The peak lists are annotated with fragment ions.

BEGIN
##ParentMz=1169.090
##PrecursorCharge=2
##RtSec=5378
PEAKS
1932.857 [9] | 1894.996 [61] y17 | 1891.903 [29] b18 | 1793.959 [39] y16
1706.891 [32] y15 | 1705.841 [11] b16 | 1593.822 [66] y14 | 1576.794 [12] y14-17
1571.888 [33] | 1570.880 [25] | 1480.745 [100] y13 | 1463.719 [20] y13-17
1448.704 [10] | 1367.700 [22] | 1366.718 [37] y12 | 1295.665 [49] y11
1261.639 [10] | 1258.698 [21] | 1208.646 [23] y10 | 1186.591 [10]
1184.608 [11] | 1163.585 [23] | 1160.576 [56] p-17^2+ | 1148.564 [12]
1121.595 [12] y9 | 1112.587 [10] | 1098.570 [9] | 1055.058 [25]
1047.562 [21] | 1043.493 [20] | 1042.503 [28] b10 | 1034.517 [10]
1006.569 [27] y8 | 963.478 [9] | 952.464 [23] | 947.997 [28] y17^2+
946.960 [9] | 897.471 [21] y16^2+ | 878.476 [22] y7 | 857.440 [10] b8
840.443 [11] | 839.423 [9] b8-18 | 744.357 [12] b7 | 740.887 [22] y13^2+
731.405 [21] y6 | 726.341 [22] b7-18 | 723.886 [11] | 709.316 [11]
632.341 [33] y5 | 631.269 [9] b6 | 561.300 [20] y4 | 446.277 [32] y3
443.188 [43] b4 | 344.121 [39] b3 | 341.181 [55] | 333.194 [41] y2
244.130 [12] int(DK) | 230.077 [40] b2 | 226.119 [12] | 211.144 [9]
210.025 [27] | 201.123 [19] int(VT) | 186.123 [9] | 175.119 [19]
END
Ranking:
1) NDNVTSLLNASSDKFVADLWK: 0.99
PTMs: none
Share of listed intensity explained: 68%
Source protein: Myosin-11 (MYH11, P35749)
Location: 600-620
Order taken from the database: N1-D2, W20-K21

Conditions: This one is from Homo sapiens. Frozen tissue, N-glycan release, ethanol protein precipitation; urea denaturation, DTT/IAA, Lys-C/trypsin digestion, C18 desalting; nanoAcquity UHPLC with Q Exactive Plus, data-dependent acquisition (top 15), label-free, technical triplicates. Conditions of this sample: material: lung tissue; clinical group: adjacent non-malignant lung tissue; method: nanoLC-MS/MS, Q Exactive Plus, data-dependent, label-free. Fragmented using HCD.